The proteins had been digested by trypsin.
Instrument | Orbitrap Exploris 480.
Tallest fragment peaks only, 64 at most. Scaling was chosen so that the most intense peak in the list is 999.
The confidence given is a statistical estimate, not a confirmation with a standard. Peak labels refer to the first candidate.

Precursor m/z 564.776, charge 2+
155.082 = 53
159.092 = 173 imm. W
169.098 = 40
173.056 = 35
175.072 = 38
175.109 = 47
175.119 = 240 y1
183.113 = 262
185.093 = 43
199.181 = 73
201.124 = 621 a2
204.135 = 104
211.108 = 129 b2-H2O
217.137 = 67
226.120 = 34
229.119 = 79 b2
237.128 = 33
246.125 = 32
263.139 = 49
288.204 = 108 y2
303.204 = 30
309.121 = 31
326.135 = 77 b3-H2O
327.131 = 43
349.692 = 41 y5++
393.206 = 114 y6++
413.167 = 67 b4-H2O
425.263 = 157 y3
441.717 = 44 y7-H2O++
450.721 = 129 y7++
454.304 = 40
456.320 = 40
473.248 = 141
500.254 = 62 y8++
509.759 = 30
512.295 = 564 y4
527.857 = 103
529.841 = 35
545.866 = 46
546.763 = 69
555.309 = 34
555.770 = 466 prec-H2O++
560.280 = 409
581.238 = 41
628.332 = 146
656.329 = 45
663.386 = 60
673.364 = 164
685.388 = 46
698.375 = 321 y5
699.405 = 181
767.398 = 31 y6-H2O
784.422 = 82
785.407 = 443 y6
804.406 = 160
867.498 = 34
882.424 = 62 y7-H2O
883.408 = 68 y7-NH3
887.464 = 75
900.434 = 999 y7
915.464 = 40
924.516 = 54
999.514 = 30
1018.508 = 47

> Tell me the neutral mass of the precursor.
Taking the proton mass 1.00728 off the m/z and then multiplying by 2 gives 1127.537 Da.

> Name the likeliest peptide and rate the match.
1. EVDSWSHLR	almost certain

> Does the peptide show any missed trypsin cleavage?
There are none.

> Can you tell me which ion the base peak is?
m/z 900.434 is due to y7, that is, the last 7 residues (DSWSHLR), charge 1+.